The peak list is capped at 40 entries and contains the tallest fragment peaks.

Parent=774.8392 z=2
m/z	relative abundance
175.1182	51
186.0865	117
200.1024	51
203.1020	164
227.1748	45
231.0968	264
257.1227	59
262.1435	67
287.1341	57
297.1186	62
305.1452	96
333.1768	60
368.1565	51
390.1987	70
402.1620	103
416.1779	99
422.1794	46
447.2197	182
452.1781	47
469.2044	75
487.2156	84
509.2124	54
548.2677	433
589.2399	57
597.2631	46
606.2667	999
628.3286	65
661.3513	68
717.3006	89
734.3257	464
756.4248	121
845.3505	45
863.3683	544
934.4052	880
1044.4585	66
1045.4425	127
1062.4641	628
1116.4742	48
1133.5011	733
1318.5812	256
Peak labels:
ion	m/z
y1	175.1182
y3	422.1794
y4	509.2124
y5	606.2667
y6	734.3257
y7	863.3683
y8	934.4052
y9	1062.4641
y10	1133.5011
y12	1318.5812
b2	231.0968
b4	416.1779
b5	487.2156
y5-NH3	589.2399
y6-NH3	717.3006
y7-H2O	845.3505
y9-H2O	1044.4585
y9-NH3	1045.4425
y10-NH3	1116.4742
b5-H2O	469.2044
b6-H2O	597.2631
a2	203.1020
GQ internal	186.0865
QA internal	200.1024
GQA internal	257.1227
Sequences that fit: {"TEGQAQAEQPSC[Carbamidomethyl]SR": 0.99}
PTMs: carbamidomethylation on C12 | Elemental formula: C59H97N21O26S | Calculated monoisotopic mass: 1547.6634 Da | Error: +0.3 ppm | Matched intensity: 80% | Source protein: RNA-binding motif protein, X-linked 2 (Rbmx2, Q8R0F5) | Order not shown by the fragments: T1-E2, G3-Q4, C12-S13

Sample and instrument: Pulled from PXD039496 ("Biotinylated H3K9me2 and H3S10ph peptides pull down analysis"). Sample organism: Mus musculus. Digested with trypsin. The spectra were recorded on Orbitrap Fusion Lumos. These are deconvoluted peaks, so an ion of higher charge, the precursor included, can appear at its 1+ m/z.